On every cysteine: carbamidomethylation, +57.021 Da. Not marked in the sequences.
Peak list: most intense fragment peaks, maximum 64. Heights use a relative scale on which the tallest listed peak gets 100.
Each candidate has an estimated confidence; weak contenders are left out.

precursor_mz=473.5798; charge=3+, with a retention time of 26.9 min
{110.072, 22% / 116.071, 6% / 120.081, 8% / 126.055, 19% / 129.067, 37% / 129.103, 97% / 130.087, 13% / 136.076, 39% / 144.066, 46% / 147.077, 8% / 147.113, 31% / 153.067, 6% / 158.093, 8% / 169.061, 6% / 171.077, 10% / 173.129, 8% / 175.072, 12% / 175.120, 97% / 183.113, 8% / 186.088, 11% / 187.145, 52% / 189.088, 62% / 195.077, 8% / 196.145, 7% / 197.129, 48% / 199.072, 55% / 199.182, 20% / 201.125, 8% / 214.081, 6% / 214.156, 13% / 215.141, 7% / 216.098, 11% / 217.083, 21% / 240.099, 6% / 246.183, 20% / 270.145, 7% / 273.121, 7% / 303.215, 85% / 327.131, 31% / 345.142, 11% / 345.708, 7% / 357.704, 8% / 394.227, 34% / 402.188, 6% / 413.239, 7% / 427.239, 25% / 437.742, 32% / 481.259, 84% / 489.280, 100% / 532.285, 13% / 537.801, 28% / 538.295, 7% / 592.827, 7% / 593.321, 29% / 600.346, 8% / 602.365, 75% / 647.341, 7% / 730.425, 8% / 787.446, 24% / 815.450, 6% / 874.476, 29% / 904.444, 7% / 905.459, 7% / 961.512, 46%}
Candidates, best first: {"DTQLSSGQLGEKR": "almost certain"}
Elemental formula: C57H99N19O23
Error: +1.0 ppm
Intensity explained: 59%
Protein match: Inhibitory synaptic factor 2A (INSYN2A, Q6ZSG2)
Species: Homo sapiens
Explained peaks: 147.077 -> SS-CO internal | 158.093 -> y1-NH3 | 173.129 -> LS-CO internal | 175.072 -> SS internal | 175.120 -> y1 | 183.113 -> LS-H2O internal | 186.088 -> GQ internal | 189.088 -> a2 | 199.072 -> b2-H2O | 201.125 -> LS internal | 217.083 -> b2 | 273.121 -> SGQ internal | 303.215 -> y2 | 327.131 -> b3-H2O | 345.142 -> b3 | 394.227 -> y7²⁺ | 437.742 -> y8²⁺ | 481.259 -> y9²⁺ | 489.280 -> y4 | 537.801 -> y10²⁺ | 592.827 -> y11-H2O²⁺ | 593.321 -> y11-NH3²⁺ | 602.365 -> y5 | 730.425 -> y6 | 787.446 -> y7 | 874.476 -> y8 | 961.512 -> y9

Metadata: The sample was prepared from Homo sapiens. Enzymatic digestion was performed using trypsin. The technique used to fragment the peptides was HCD.